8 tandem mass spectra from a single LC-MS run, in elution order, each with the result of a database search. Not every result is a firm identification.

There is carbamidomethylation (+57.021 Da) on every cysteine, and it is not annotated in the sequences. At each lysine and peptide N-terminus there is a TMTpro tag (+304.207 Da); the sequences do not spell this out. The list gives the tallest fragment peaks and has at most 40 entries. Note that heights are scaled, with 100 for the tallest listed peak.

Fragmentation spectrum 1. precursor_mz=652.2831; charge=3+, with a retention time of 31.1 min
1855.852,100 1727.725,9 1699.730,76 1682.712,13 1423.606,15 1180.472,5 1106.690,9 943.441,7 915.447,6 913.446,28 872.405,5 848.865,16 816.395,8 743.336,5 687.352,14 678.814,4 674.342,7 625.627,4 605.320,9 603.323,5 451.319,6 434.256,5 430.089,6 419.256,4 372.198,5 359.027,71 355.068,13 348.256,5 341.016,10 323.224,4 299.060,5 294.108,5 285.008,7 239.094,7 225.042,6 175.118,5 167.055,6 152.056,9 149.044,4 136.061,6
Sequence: ESRYEEEEEQS(ph)R (prob. 0.90)
Modified residues: phosphorylation on S11
Matched intensity: 8%
Peak assignments: 175.118 is y_1, 372.198 is y_3-H3PO4, 434.256 is b_1, 678.814 is b_8²⁺, 743.336 is b_9²⁺, 1180.472 is y_9-H3PO4, 1423.606 is y_11-H3PO4

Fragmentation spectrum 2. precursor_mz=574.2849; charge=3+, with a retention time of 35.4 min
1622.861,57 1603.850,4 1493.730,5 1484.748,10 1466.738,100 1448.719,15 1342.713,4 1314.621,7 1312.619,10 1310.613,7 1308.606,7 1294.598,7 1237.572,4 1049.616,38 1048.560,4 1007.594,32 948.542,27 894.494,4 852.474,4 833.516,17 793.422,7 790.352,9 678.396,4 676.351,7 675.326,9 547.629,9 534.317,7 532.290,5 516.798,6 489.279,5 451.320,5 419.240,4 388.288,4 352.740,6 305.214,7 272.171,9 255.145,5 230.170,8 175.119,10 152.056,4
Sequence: GES(ph)DDEKPR (prob. 0.99)
Modified residues: phosphorylation on S3
Matched intensity: 22%
Taxon: Mus musculus
Peak assignments: 175.119 is y_1, 255.145 is y_2-NH3, 272.171 is y_2, 305.214 is tag ion, 352.740 is y_3²⁺, 532.290 is y_6²⁺, 675.326 is b_4-H3PO4, 676.351 is b_7-H3PO4²⁺, 790.352 is b_5-H3PO4, 833.516 is y_4, 948.542 is y_5

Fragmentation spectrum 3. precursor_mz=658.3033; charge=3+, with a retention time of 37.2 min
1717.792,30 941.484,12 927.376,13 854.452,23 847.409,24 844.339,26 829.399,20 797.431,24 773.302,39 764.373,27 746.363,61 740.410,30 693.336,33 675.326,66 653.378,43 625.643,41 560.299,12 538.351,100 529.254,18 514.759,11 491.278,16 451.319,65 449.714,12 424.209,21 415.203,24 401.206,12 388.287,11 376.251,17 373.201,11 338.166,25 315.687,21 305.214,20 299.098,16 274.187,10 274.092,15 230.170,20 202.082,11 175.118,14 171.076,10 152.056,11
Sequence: ADS(ph)DATSSGGSDSK (prob. 0.99)
Modified residues: phosphorylation on S3
Matched intensity: 64%
Taxon: Mus musculus
Peak assignments: 202.082 is internal SGG, 305.214 is tag ion, 376.251 is b_1, 451.319 is y_1, 491.278 is b_2, 514.759 is y_8²⁺, 538.351 is y_2, 560.299 is b_3-H3PO4, 625.643 is precursor-H3PO4³⁺, 653.378 is y_3, 675.326 is b_4-H3PO4, 740.410 is y_4, 746.363 is b_5-H3PO4, 773.302 is b_4, 797.431 is y_5, 844.339 is b_5, 847.409 is b_6-H3PO4, 854.452 is y_6, 927.376 is b_6-H2O, 941.484 is y_7

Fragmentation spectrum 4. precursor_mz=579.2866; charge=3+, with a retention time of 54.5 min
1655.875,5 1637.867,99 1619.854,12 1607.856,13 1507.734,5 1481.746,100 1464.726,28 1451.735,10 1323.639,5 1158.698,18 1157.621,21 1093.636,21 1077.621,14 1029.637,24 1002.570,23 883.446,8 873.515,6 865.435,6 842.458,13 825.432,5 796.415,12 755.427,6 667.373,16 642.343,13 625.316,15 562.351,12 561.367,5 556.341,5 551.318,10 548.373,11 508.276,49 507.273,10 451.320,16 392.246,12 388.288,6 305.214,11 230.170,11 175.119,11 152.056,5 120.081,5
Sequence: SFQESLGQGS(ph)RR (prob. 0.99)
Modified residues: phosphorylation on S10
Matched intensity: 17%
Taxon: Mus musculus
Peak assignments: 120.081 is Imm-F, 175.119 is y_1, 305.214 is tag ion, 392.246 is b_1, 642.343 is y_6-H3PO4, 667.373 is b_3, 755.427 is y_7-H3PO4, 796.415 is b_4, 842.458 is y_8-H3PO4, 865.435 is b_5-H2O, 883.446 is b_5

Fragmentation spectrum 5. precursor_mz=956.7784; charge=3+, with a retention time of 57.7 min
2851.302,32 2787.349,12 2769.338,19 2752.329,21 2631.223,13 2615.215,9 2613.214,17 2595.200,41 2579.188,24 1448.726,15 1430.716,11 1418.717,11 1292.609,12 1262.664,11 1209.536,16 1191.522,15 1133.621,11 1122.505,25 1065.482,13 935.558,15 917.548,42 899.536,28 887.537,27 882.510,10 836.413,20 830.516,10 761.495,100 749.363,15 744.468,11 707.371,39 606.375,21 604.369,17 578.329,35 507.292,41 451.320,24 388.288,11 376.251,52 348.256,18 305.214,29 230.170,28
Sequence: AMAEEDNGSIGEETDSS(ph)PGRK (prob. 0.95)
Modified residues: phosphorylation on S17
Matched intensity: 57%
Taxon: Mus musculus
Peak assignments: 305.214 is tag ion, 348.256 is a_1, 376.251 is b_1, 451.320 is y_1, 507.292 is b_2, 578.329 is b_3, 707.371 is b_4, 744.468 is y_4-NH3, 761.495 is y_4, 830.516 is y_5-H3PO4, 836.413 is b_5, 917.548 is y_6-H3PO4, 1065.482 is b_7, 1122.505 is b_8, 1133.621 is y_8-H3PO4, 1191.522 is b_9-H2O, 1209.536 is b_9, 1262.664 is y_9-H3PO4, 1448.726 is y_11-H3PO4

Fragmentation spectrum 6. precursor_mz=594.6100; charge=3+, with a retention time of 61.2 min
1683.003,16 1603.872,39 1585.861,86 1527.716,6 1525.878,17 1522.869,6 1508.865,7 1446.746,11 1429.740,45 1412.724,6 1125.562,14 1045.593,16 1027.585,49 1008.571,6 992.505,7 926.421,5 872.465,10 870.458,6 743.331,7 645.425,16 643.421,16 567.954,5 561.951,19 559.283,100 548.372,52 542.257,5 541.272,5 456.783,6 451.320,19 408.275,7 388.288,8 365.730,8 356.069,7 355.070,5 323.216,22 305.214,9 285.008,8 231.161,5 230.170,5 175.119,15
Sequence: RLS(ph)SLS(ph)DPASER (prob. 0.50); alternatively RLSS(ph)LS(ph)DPASER (prob. 0.45)
Same sequence; the site is what is uncertain.
Peak assignments (top candidate): 175.119 is y_1, 231.161 is b_1²⁺, 305.214 is tag ion, 365.730 is b_4-H3PO4²⁺, 541.272 is y_5-H2O, 542.257 is y_5-NH3, 559.283 is y_5, 561.951 is precursor-H3PO4³⁺, 643.421 is b_3-H3PO4, 743.331 is y_7-H3PO4, 1125.562 is b_7-H3PO4

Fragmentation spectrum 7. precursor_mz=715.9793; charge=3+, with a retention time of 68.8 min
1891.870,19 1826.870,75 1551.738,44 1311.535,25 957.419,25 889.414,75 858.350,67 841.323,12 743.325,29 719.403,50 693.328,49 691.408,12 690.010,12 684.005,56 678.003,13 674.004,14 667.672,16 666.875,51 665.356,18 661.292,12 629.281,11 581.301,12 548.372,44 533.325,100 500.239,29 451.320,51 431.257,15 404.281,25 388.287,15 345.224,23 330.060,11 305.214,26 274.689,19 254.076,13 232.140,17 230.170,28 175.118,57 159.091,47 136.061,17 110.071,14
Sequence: VEWSS(ph)DTVDNEHMGR (prob. 0.50); alternatively VEWS(ph)SDTVDNEHMGR (prob. 0.25); alternatively VEWSSDT(ph)VDNEHMGR (prob. 0.25)
Same sequence; the site is what is uncertain.
Taxon: Mus musculus
Peak assignments (top candidate): 110.071 is Imm-H, 159.091 is Imm-W, 175.118 is y_1, 232.140 is y_2, 305.214 is tag ion, 404.281 is b_1, 500.239 is y_4, 533.325 is b_2, 629.281 is y_5, 691.408 is a_3, 719.403 is b_3, 743.325 is y_6, 841.323 is y_7-NH3, 858.350 is y_7, 957.419 is y_8

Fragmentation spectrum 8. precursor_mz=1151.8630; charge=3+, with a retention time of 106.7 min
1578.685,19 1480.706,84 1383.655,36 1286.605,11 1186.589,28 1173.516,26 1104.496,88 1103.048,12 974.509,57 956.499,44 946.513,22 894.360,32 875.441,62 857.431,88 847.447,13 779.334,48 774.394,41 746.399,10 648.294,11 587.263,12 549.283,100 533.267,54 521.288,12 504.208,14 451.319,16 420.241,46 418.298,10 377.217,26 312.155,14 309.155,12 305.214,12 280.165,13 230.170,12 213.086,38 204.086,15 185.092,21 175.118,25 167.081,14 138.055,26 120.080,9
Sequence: DEPQTVPDVPSFGDSPPLS(ph)PIDMDTQER (prob. 0.99)
Modified residues: phosphorylation on S19
Matched intensity: 88%
Taxon: Mus musculus
Peak assignments: 120.080 is Imm-F, 167.081 is internal PS-H2O, 175.118 is y_1, 185.092 is internal PS, 213.086 is internal PD, 305.214 is tag ion, 312.155 is internal VPD, 420.241 is b_1, 504.208 is internal PSFGD, 521.288 is a_2, 533.267 is y_4, 549.283 is b_2, 587.263 is y_10-H3PO4²⁺, 648.294 is y_5, 746.399 is a_4, 774.394 is b_4, 779.334 is y_6, 847.447 is a_5, 857.431 is b_5-H2O, 875.441 is b_5, 894.360 is y_7, 946.513 is a_6, 956.499 is b_6-H2O, 974.509 is b_6, 1104.496 is y_9, 1173.516 is y_10-H3PO4, 1186.589 is b_8, 1286.605 is y_11-H3PO4, 1383.655 is y_12-H3PO4, 1480.706 is y_13-H3PO4, 1578.685 is y_13

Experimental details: The specimen is from Mus musculus. Experimental condition: material: chondrocytes; extract: phosphopeptide enriched (Fe-NTA); fraction: 08. Digestion was done with trypsin. Mass spectrometer: Orbitrap Fusion Lumos.